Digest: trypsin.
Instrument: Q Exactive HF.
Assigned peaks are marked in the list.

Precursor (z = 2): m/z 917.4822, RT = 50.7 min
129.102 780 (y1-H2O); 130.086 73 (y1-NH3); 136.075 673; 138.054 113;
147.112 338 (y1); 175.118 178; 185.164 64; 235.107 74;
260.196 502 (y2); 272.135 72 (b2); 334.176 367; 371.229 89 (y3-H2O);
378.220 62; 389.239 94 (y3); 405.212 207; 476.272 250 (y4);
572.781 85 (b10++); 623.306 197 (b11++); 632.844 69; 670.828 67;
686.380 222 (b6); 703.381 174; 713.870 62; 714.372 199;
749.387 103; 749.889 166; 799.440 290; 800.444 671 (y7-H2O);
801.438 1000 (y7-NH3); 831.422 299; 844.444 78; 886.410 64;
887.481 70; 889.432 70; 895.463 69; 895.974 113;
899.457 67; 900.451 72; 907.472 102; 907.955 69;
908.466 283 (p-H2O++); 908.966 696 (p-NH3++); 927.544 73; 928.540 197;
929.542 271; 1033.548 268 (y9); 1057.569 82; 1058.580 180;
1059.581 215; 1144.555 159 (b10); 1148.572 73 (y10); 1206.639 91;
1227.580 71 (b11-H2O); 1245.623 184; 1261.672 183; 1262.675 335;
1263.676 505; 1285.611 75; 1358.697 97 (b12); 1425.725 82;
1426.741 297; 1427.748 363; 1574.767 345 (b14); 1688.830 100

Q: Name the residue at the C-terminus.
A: Residue: lysine (K).

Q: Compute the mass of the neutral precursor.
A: (m/z − 1.00728) × 2 = 1832.950 Da.

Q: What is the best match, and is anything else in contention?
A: RDLTTVDTNQTLSELK (99%)

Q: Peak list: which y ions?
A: y1, y2, y3, y4, y9 and y10.

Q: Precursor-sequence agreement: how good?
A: By calculation the m/z is 917.4813, which means an error of +1.0 ppm.